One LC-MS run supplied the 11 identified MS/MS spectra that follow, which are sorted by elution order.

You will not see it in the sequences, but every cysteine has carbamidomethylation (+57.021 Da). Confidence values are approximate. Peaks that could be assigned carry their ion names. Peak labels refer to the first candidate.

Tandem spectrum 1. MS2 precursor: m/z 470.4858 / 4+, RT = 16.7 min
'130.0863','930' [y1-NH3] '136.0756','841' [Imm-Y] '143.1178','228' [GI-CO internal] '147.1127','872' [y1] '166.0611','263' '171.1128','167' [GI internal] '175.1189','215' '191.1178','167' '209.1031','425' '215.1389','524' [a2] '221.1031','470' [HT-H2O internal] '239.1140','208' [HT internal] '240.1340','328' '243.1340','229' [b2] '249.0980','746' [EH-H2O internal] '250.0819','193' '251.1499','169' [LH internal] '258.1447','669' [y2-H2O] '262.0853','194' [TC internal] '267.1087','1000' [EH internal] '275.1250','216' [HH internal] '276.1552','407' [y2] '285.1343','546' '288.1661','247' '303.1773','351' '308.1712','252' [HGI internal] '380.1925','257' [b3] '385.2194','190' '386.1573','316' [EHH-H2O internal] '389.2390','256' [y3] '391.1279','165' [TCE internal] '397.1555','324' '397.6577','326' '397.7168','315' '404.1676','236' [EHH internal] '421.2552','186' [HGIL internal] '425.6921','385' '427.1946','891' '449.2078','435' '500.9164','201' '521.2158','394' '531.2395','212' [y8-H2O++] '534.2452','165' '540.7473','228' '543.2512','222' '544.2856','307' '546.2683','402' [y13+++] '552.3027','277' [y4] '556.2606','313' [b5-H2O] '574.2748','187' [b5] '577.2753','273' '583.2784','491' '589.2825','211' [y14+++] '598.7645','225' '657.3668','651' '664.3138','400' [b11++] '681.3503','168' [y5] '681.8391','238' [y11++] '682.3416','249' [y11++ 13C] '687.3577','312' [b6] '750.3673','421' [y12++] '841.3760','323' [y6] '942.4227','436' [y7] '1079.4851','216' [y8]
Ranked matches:
  IEHHGILHTCEYLEK	0.99
Formula: C83H127N23O25S
Calculated mass: 1877.9094 Da
Protein match: Cysteine desulfurase IscS (iscS, A0A1H2SK07)
Observed mass: 1877.914 Da
Stretches of unproven order: none

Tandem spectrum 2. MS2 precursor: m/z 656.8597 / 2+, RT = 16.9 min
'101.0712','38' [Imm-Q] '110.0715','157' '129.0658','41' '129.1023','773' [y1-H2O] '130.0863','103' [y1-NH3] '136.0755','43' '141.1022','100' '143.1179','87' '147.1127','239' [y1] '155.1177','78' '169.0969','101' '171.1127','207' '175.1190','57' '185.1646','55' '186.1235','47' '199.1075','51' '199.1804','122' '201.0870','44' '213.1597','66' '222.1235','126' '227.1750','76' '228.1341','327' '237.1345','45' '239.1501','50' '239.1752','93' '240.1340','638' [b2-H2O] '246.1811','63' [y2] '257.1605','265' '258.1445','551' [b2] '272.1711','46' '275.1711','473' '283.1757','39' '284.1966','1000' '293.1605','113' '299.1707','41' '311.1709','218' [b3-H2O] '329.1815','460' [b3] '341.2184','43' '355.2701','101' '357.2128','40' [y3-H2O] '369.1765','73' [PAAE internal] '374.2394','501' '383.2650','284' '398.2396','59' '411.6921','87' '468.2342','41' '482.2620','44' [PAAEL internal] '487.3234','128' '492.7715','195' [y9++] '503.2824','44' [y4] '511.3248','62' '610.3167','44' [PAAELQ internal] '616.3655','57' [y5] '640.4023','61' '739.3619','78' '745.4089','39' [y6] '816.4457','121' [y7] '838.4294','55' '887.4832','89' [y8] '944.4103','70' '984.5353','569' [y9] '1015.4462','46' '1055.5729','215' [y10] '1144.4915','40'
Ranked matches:
  EKAPAAELQEVK	0.99
Formula: C57H97N15O20
Calculated mass: 1311.7034 Da
Protein match: Fatty acid/phospholipid synthesis protein PlsX (plsX1, B5Y749)
Observed mass: 1311.705 Da
Stretches of unproven order: E1-K2, Q9-E10

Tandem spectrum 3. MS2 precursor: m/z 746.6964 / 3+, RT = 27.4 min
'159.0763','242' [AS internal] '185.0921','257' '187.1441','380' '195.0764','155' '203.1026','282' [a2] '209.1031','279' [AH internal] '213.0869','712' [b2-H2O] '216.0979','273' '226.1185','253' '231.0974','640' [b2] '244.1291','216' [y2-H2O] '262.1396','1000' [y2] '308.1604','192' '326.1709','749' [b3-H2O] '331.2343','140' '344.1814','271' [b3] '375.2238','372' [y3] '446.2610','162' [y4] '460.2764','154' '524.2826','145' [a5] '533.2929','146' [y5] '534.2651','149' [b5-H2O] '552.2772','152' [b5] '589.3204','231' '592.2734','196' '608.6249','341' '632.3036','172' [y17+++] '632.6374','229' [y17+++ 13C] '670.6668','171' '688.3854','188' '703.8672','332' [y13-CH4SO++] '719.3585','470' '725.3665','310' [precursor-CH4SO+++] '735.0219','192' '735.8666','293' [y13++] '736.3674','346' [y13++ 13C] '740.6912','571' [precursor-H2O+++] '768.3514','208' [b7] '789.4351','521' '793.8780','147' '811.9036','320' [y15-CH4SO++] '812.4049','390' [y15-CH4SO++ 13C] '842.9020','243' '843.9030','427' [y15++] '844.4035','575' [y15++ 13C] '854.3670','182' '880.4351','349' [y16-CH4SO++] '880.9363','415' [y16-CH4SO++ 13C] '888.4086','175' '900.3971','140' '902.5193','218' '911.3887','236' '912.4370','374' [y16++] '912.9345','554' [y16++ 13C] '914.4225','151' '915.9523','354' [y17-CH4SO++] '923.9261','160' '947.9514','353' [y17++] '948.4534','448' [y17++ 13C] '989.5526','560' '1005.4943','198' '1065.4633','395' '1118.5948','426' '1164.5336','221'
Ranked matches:
  ETIAHTDDRFASIM(+15.99)TSALDK	0.90
Formula: C94H152N26O35S
Calculated mass: 2237.0634 Da
Protein match: Alanine--glyoxylate aminotransferase 1 (COPRO5265_1352, B5Y5X4)
Observed mass: 2237.067 Da
Stretches of unproven order: E1-T2, T6-D7, D8-T15, D19-K20

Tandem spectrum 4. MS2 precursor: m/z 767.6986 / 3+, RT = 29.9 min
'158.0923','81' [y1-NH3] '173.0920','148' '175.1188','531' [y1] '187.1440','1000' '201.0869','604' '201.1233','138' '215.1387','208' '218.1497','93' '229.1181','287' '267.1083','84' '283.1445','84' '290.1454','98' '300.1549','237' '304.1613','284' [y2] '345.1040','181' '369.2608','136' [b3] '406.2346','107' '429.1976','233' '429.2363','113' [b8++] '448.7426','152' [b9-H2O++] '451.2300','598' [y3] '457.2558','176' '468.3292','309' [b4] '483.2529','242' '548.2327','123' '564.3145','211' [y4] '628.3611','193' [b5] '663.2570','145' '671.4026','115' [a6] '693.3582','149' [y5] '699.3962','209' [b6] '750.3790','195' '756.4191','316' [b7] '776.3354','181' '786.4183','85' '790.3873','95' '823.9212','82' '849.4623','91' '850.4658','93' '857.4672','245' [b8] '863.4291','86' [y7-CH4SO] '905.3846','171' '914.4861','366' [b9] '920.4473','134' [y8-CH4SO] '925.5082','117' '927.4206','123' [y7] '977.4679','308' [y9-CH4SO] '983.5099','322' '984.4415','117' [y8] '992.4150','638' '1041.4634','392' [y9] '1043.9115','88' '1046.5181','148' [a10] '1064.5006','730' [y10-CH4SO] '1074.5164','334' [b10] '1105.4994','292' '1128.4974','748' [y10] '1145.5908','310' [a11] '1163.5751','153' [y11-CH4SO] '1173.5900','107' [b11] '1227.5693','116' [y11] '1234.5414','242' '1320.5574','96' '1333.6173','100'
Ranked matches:
  RVLVCAGTGCVSGGSM(+15.99)EIFER	0.99
Formula: C94H157N29O32S3
Calculated mass: 2300.0712 Da
Protein match: NADH dehydrogenase (Quinone) (Cthe_0429, A3DCI8)
Observed mass: 2300.074 Da
Stretches of unproven order: R1-L3, S15-M16

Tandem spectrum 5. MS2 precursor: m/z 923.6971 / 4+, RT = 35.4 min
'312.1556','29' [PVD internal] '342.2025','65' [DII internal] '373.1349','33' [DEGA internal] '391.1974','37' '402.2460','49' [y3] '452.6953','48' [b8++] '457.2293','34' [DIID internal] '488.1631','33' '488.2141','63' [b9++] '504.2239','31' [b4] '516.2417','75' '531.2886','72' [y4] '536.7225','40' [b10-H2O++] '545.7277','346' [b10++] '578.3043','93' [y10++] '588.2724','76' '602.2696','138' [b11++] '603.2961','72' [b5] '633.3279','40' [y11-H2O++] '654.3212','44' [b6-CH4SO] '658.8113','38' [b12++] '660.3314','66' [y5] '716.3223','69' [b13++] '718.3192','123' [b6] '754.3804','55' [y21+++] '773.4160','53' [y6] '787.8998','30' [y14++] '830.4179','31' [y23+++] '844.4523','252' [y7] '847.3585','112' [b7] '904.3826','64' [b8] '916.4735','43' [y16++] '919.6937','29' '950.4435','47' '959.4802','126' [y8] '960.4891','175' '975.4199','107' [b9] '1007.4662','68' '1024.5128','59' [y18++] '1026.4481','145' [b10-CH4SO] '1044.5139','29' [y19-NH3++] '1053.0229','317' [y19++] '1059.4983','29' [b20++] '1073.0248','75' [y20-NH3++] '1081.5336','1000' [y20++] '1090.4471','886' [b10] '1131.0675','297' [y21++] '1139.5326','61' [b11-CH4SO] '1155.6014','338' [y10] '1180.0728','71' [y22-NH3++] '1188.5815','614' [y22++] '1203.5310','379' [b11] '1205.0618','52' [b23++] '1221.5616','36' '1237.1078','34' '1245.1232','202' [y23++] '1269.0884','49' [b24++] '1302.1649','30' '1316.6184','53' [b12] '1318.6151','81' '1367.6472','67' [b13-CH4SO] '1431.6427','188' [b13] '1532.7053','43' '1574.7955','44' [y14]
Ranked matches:
  AREM(+15.99)VDEGADIIDVGGESTRPGHQPVDALEEINR	0.99
Formula: C152H247N47O58S
Calculated mass: 3690.7544 Da
Protein match: Dihydropteroate synthase (Cthe_2581, A3DIK2)
Observed mass: 3690.759 Da
Stretches of unproven order: A1-M4, E17-S18, T19-R20, P21-H23, P25-V26, I32-R34

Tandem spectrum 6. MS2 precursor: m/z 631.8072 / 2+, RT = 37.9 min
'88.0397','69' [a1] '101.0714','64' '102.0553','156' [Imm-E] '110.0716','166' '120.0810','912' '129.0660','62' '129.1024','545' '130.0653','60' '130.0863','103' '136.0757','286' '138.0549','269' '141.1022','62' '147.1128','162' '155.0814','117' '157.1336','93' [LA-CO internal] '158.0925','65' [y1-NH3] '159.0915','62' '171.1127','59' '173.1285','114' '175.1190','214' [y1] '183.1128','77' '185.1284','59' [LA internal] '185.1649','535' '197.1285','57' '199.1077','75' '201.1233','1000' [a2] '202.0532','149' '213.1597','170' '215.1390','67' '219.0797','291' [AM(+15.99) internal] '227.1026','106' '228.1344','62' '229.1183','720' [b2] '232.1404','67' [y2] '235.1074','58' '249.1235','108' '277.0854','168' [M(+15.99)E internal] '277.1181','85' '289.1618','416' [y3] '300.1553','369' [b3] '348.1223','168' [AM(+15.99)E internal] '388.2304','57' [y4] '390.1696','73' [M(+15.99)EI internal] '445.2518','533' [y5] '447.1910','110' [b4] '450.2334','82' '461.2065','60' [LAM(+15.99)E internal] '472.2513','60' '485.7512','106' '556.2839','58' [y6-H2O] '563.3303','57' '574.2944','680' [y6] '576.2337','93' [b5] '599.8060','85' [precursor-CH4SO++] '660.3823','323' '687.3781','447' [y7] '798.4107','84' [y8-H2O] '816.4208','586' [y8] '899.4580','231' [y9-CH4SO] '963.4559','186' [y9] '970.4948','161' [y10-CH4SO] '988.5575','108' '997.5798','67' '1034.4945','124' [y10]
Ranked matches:
  DLAM(+15.99)EIEGVGGR	0.99
Formula: C51H87N15O20S
Calculated mass: 1261.5973 Da
Protein match: Zinc protease, putative (COPRO5265_0537, B5Y7Z9)
Observed mass: 1261.600 Da
Stretches of unproven order: D1-L2

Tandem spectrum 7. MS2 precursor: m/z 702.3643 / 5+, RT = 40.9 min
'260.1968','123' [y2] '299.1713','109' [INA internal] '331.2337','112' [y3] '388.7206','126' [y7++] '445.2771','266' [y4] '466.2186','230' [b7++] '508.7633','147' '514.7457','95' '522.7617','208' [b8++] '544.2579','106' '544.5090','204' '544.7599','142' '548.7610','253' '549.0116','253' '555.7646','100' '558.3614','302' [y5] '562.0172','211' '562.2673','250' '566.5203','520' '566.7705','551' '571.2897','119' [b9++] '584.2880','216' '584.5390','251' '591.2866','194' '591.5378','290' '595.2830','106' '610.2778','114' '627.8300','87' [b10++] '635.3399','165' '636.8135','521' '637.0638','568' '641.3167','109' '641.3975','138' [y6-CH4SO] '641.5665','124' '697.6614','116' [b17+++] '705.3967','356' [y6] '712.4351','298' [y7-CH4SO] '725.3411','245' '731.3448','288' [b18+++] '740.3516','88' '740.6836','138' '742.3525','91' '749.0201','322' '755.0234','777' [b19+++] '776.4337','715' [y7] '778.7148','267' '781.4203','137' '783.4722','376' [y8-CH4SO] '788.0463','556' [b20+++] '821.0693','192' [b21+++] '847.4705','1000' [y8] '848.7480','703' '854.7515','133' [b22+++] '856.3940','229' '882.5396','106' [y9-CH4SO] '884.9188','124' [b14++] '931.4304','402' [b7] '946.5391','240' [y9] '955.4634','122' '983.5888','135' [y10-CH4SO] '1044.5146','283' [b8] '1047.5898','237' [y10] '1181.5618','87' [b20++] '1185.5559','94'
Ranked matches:
  RLKEECDIPIFHDDQHGTAVVTVAAM(+15.99)INALK	0.99
Formula: C152H247N43O48S2
Calculated mass: 3506.7650 Da
Protein match: Malic protein NAD-binding protein (Cthe_0344, A3DCA3)
Observed mass: 3506.785 Da
Stretches of unproven order: R1-D7, F11-D14, Q15-G17, L30-K31
Probable second peptide in the scan: AFTEVNFSGFER (2+, m/z 702.34): 595.2830 -> y5, 742.3525 -> y6, 856.3940 -> y7, 955.4634 -> y8, 1185.5559 -> y10

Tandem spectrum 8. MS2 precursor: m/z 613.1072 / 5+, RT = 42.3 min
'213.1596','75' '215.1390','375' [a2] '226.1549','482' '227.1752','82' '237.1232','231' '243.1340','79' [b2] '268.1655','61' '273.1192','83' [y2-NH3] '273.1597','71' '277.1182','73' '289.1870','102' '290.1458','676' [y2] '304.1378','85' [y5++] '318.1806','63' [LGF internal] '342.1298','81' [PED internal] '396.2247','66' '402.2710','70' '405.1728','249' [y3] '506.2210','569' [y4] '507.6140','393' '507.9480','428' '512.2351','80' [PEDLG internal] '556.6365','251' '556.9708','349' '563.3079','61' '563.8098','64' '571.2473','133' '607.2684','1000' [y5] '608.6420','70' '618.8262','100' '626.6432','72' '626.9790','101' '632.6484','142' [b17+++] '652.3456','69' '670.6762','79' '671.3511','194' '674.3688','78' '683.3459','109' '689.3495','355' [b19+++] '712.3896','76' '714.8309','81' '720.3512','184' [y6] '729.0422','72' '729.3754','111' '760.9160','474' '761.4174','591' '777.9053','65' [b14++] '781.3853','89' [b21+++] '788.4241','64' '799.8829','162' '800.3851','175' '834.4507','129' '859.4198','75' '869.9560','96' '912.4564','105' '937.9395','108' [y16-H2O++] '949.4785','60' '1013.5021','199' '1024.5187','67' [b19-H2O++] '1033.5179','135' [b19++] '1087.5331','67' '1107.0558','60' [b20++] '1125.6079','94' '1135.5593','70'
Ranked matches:
  ELPKPPEGAIHFTHPEDLGFEITTDDR	0.90
Formula: C137H205N35O45
Calculated mass: 3060.4829 Da
Protein match: 5,10-methenyltetrahydromethanopterin hydrogenase (hmd, Q50758)
Observed mass: 3060.500 Da
Stretches of unproven order: E1-L2, P3-H14, P15-D17, L18-G19, D26-R27

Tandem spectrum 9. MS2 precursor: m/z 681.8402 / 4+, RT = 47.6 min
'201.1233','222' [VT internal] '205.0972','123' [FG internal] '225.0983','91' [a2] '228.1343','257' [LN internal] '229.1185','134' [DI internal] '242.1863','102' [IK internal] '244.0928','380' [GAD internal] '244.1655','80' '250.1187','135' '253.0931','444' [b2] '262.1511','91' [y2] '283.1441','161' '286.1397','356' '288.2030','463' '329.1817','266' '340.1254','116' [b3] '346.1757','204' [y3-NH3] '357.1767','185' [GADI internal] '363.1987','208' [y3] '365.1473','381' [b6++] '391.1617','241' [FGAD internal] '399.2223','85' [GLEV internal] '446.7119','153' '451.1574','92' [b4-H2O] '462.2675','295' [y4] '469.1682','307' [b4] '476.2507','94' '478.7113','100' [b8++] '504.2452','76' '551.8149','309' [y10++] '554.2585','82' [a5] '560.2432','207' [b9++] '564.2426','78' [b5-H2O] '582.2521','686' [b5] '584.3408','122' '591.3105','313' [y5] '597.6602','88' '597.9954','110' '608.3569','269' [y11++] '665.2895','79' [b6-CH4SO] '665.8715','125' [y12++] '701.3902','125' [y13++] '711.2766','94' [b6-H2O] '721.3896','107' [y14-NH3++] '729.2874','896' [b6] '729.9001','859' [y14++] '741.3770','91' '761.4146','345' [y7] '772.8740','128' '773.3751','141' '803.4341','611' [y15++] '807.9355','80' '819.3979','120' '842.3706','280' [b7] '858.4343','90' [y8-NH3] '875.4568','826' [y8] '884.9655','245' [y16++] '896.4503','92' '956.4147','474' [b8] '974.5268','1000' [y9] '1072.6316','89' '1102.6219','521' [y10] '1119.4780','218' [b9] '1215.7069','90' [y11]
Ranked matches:
  DHSELM(+15.99)LNYFGADIKVNGLEVTSR	0.99
Formula: C118H186N32O40S
Calculated mass: 2723.3225 Da
Protein match: 3-phosphoshikimate 1-carboxyvinyltransferase (aroA, A3DGD9)
Observed mass: 2723.332 Da
Stretches of unproven order: D1-H2, G18-L19, S23-R24

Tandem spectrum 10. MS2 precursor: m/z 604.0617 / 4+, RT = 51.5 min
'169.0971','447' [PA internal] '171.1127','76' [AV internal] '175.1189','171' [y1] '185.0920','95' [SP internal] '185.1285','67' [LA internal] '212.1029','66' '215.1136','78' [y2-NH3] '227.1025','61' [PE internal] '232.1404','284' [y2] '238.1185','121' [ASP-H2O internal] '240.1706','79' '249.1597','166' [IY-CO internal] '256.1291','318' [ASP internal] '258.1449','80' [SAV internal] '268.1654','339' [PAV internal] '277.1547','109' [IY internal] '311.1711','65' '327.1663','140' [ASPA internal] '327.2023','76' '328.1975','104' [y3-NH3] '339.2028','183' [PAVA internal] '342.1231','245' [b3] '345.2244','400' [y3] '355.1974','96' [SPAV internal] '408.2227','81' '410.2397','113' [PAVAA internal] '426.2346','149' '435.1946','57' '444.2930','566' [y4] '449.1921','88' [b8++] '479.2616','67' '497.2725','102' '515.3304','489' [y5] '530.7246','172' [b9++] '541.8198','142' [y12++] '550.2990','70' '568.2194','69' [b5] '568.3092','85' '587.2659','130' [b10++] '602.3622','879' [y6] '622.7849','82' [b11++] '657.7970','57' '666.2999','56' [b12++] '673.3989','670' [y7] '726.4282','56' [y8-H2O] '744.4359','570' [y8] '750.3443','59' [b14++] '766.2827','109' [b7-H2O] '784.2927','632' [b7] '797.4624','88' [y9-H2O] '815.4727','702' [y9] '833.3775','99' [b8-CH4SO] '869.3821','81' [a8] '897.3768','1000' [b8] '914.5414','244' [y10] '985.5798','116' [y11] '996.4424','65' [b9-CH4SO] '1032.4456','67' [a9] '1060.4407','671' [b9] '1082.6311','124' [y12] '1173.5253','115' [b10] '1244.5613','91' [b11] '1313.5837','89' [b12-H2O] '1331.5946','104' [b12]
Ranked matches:
  M(+15.99)GHPESEIYLASPAVAAASAVLGR	0.99
Formula: C105H169N29O34S
Calculated mass: 2412.2107 Da
Protein match: 3-isopropylmalate dehydratase large subunit (leuC, A3DHI4)
Observed mass: 2412.218 Da
Stretches of unproven order: M1-H3, P4-E5, S6-E7

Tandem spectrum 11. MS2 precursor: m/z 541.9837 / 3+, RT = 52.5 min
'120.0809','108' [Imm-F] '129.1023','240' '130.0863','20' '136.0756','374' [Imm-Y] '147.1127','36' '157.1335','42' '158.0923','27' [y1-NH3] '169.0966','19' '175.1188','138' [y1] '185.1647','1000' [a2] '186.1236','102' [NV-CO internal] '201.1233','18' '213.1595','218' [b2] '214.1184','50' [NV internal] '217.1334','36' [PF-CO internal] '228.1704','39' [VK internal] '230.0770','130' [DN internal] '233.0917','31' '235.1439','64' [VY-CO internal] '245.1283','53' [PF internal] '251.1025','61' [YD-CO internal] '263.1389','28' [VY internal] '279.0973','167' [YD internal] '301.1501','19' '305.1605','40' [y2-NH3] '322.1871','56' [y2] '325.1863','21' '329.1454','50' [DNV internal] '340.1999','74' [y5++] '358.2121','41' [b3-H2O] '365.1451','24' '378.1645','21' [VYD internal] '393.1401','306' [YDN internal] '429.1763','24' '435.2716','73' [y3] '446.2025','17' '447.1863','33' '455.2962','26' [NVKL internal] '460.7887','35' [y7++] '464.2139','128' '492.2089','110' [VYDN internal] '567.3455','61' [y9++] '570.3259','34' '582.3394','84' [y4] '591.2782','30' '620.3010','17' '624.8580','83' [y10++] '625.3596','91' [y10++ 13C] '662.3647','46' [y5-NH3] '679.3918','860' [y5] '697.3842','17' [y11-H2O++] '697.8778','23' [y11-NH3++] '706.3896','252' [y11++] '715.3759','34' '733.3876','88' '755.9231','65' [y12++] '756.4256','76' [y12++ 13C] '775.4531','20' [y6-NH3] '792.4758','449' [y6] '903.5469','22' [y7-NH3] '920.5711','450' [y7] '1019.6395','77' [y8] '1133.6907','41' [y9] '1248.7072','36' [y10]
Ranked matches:
  LVYDNVKLPFLFR	0.99
Formula: C80H122N18O18
Calculated mass: 1622.9184 Da
Protein match: Aminotransferase (Cthe_0580, A3DCY7)
Observed mass: 1622.929 Da
Stretches of unproven order: none

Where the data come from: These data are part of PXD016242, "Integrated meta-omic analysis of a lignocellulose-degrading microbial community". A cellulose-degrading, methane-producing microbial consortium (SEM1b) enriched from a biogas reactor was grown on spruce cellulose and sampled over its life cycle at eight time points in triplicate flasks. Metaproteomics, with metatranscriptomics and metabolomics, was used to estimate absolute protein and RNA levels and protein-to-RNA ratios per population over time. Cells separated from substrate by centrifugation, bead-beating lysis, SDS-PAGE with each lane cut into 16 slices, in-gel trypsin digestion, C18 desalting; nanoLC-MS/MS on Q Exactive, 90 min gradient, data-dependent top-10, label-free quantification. Sample conditions: organism: SEM1b microbial consortium (Ruminiclostridium thermocellum, Coprothermobacter proteolyticus, Methanothermobacter thermautotrophicus and others); material: cells from culture; medium: spruce cellulose medium; time: 23 h. Protease: trypsin. Acquisition details: instrument Q Exactive, fragmentation HCD.